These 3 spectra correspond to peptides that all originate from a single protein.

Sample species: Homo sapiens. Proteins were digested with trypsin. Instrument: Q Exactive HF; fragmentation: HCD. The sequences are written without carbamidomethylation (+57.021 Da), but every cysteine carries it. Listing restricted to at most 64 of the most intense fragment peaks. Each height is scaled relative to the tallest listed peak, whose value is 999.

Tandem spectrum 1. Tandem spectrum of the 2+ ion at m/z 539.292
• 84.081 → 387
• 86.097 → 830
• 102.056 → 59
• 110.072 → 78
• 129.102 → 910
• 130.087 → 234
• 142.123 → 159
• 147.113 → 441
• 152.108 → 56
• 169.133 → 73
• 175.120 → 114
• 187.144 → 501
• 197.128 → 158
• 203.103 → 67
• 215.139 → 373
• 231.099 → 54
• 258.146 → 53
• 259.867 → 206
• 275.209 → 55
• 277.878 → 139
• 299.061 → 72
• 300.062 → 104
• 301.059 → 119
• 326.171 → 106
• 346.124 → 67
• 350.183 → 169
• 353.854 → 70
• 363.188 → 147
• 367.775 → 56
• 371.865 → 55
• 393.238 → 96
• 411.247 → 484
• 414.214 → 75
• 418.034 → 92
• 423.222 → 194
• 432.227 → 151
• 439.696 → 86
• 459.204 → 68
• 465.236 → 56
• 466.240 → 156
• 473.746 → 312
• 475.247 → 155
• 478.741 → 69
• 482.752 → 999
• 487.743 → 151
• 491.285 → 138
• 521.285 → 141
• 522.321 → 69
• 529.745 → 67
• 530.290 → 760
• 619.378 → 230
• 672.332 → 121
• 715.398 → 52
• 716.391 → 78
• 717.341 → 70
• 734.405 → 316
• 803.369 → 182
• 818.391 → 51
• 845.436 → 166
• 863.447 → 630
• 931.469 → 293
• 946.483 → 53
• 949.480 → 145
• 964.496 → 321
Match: LTEDKKSEK (99%)
Annotation: 84.081 (immonium K-17), 86.097 (immonium L/I), 102.056 (immonium E), 129.102 (y1-18), 130.087 (y1-17), 147.113 (y1), 187.144 (a2), 197.128 (b2-18), 203.103 (int TE-28), 215.139 (b2), 231.099 (int TE), 258.146 (y2-18), 326.171 (b3-18), 346.124 (int TED), 363.188 (y3), 423.222 (y7-18^2), 432.227 (y7^2), 459.204 (b4), 466.240 (b8^2), 473.746 (y8-18^2), 482.752 (y8^2), 491.285 (y4), 530.290 (precursor-18^2), 619.378 (y5), 715.398 (b6), 716.391 (y6-18), 734.405 (y6), 845.436 (y7-18), 863.447 (y7), 931.469 (b8), 946.483 (y8-18), 964.496 (y8)

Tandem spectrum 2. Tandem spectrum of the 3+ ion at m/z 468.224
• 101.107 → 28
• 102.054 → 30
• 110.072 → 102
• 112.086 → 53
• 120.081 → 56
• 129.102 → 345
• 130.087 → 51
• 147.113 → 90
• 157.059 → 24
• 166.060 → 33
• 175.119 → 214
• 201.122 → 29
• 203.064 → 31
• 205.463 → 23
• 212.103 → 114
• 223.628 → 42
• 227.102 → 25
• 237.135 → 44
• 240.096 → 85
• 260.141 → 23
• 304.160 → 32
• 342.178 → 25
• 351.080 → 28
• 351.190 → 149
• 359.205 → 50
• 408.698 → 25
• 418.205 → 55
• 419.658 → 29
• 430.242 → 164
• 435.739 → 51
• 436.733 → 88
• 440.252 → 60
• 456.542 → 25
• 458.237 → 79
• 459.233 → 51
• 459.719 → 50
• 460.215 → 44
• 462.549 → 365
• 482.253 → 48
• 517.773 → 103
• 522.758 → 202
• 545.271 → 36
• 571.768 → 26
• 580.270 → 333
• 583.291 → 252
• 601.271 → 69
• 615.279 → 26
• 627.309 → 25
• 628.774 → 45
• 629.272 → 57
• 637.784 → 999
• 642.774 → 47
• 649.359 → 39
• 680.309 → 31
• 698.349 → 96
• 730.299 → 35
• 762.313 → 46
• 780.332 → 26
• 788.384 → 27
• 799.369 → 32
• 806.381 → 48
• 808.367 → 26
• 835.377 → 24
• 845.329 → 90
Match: KDDEVDRDAPSR (99%)
Annotation: 101.107 (a1), 102.054 (immonium E), 112.086 (immonium R-17), 175.119 (y1), 227.102 (b2-17), 342.178 (y3-17), 351.190 (y6^2), 359.205 (y3), 408.698 (y7^2), 430.242 (y4), 458.237 (y8^2), 462.549 (precursor-17^3), 522.758 (y9^2), 545.271 (y5), 580.270 (y10^2), 628.774 (y11-18^2), 629.272 (y11-17^2), 637.784 (y11^2), 799.369 (y7-17)

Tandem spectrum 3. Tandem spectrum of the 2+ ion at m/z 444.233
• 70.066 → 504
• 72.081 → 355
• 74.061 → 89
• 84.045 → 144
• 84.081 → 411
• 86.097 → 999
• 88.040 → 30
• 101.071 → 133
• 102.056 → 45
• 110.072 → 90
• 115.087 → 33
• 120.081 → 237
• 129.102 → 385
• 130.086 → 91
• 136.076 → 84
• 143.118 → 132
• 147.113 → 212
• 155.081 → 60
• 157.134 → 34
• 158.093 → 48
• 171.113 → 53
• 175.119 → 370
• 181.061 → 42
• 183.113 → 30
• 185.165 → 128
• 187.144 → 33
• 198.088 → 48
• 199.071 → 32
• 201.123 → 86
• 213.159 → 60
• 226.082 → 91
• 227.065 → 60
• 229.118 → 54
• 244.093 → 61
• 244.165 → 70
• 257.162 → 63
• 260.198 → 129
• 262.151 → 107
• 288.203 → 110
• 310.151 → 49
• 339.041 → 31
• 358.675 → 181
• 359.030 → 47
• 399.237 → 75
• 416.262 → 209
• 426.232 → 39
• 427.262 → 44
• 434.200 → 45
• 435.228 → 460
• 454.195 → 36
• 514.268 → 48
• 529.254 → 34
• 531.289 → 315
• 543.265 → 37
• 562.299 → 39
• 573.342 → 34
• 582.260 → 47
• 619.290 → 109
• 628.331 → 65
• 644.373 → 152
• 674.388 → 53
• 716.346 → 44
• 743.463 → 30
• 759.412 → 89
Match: QDLDQLR (99%)
Annotation: 84.045 (immonium Q-17), 86.097 (immonium L/I), 88.040 (immonium D), 101.071 (a1), 158.093 (y1-17), 175.119 (y1), 201.123 (int DL-28), 226.082 (b2-18), 227.065 (b2-17), 229.118 (int DL), 244.093 (b2), 288.203 (y2), 399.237 (y3-17), 416.262 (y3), 435.228 (precursor-18^2), 454.195 (b4-18), 514.268 (y4-17), 531.289 (y4), 644.373 (y5)

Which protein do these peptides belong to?
Inositol 1,4,5-trisphosphate-gated calcium channel ITPR1 (ITPR1, Q14643).